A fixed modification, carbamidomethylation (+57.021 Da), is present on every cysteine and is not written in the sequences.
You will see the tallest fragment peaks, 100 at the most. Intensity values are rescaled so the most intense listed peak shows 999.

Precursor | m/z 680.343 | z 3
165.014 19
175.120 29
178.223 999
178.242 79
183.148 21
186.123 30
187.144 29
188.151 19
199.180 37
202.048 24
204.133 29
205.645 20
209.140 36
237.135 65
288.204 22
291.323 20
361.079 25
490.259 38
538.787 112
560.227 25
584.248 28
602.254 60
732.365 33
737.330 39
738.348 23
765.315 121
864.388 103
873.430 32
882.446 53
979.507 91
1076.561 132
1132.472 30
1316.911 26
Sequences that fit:
* HVYSDYVVPPSYDSLLGK (prob. 0.90)
Modified residues: none | Theoretical neutral mass: 2038.0048 Da | Observed mass: 2038.007 Da | Cleavage: one end was not made by the enzyme
Fragment annotation: y2-H2O (186.12), y2 (204.13), a2 (209.14), b2 (237.14), y9 2+ (490.26), y10 2+ (538.79), b5-H2O (584.25), b5 (602.25), b6 (765.32), b7 (864.39), y8 (882.45), y9 (979.51), y10 (1076.56)

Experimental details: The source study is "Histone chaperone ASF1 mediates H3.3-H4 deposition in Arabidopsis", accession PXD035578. The origin of the sample is Arabidopsis thaliana. Experimental condition: strain: Col-0; method: IP-MS, 140 min gradient, Orbitrap. The protease here was trypsin. The fragments were produced by HCD.